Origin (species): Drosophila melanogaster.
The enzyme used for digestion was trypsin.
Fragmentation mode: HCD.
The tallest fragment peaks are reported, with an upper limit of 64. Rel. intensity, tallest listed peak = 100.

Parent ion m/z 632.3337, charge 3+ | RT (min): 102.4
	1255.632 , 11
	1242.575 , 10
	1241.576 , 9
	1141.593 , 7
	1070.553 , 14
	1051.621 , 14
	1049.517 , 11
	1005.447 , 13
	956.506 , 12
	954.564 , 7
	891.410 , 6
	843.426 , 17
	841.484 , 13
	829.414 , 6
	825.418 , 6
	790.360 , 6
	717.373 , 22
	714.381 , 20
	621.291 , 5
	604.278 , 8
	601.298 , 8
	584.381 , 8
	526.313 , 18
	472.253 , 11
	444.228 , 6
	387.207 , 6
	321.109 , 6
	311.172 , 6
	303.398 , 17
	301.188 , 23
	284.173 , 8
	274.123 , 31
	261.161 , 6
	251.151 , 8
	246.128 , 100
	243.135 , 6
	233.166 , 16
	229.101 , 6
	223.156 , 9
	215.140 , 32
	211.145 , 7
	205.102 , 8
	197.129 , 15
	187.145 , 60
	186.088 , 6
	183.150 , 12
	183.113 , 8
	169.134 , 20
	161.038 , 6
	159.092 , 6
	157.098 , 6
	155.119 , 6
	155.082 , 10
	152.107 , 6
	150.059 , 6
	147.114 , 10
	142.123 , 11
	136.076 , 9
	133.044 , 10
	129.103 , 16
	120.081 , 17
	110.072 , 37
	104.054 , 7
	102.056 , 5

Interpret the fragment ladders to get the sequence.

The precursor sits at m/z 632.3337 with charge 3+, so the neutral mass is 1893.979 Da.

y series | from C-terminus | start H2O + H+ (19.018):
y1 147.114: +128.096 = K
y2 284.173: +137.059 = H
y4 472.253: +188.080 = a gap that fits G + M, or S + T (order open)
y5 601.298: +129.045 = E
y6 714.381: +113.083 = L/I
y7 843.426: +129.045 = E
y8 956.506: +113.080 = L/I
y9 1070.553: +114.047 = N
y10 1141.593: +71.040 = A
y11 1255.632: +114.039 = N
Mass difference, last y ion to MH+: 639.35 = a gap (residues unknown)

The b series goes from the N-terminus, and its starting value is a proton (1.007):
b2 274.123: +273.116 = a gap that fits C(+57.02) + L/I, or S + W (order open)
b3 387.207: +113.084 = L/I
b4 444.228: +57.021 = G

Across the two ladders, b 444.228 to the complement of y 1255.632: 196.13 = a gap that fits P + V (order open)

That gives <273.116>LG<196.13>NANLELE<188.080>HK; these steps do not settle the rest. Read L as L or I.

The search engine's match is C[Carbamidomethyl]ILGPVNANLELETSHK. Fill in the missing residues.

- C[Carbamidomethyl]I: calculated 273.115, observed 273.116
- PV: calculated 196.121, observed 196.13
- TS: calculated 188.080, observed 188.080
Peptide mass: 1893.962 Da (calculated).

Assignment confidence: 0.99
Annotation:
- 147.114: y1
- 284.173: y2
- 472.253: y4
- 601.298: y5
- 714.381: y6
- 843.426: y7
- 956.506: y8
- 1070.553: y9
- 1141.593: y10
- 1255.632: y11
- 274.123: b2
- 387.207: b3
- 444.228: b4
- 129.103: y1-H2O
- 717.373: y13-H2O 2+
- 133.044: a1
- 246.128: a2
- 311.172: internal PVN
- 102.056: immonium E
- 110.072: immonium H
Further peaks fit a co-eluting peptide: IFNTWMGDPGK, 2+, precursor 633.31. Ions: b2 261.161, y3 301.188, y6 604.278, y7 790.360, y8 891.410, y9 1005.447